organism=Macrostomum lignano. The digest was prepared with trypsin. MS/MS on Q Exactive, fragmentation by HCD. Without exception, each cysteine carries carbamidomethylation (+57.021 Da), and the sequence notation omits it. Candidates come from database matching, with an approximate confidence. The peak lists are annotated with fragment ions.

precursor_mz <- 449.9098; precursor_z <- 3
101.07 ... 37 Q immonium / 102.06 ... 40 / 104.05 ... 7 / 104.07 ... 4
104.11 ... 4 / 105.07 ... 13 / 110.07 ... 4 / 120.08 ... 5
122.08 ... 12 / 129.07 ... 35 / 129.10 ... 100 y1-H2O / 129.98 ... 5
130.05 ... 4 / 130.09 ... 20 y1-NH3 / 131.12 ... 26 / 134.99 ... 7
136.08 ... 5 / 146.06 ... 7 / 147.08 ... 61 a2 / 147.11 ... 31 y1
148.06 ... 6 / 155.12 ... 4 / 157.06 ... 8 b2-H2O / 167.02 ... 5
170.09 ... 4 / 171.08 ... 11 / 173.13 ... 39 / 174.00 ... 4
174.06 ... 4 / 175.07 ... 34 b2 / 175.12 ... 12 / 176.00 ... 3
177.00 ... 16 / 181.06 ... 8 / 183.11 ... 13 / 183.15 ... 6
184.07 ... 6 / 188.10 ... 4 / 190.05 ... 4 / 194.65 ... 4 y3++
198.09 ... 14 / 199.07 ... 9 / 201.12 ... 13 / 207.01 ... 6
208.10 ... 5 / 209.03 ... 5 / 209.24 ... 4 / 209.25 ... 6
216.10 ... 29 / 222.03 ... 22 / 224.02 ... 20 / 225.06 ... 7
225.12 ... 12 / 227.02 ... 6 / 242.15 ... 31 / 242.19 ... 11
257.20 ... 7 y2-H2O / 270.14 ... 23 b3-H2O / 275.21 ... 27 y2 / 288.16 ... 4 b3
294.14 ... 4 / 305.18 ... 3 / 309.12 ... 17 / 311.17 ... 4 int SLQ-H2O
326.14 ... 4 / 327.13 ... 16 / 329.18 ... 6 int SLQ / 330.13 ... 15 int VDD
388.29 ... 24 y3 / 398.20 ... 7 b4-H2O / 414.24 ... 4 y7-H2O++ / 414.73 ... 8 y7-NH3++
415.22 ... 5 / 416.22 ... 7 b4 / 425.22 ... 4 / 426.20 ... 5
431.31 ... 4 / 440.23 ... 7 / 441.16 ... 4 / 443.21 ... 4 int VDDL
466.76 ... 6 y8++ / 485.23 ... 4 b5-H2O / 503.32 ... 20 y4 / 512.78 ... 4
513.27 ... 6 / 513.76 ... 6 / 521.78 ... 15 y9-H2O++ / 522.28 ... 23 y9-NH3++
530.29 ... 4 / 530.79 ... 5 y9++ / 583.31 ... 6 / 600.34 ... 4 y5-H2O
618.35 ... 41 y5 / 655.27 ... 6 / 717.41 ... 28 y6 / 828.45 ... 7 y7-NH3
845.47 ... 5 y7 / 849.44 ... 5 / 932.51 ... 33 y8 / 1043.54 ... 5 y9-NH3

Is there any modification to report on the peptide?
None to report.

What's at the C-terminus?
Lysine, written K.

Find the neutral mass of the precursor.
1346.708 Da, i.e. (m/z − 1.00728) × 3.

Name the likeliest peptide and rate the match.
SSLQSQVDDLKK
Estimated confidence: secure, 99%
Close rivals: none

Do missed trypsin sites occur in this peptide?
1 skipped, after K11.

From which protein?
Uncharacterized protein (BOX15_Mlig010720g2, A0A267EM05), residues 249 to 260; the same sequence is also encoded elsewhere (other genes: 3).

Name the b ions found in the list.
b2, b3 and b4.

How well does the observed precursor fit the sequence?
m/z (calc) = 449.9087; error = +2.5 ppm.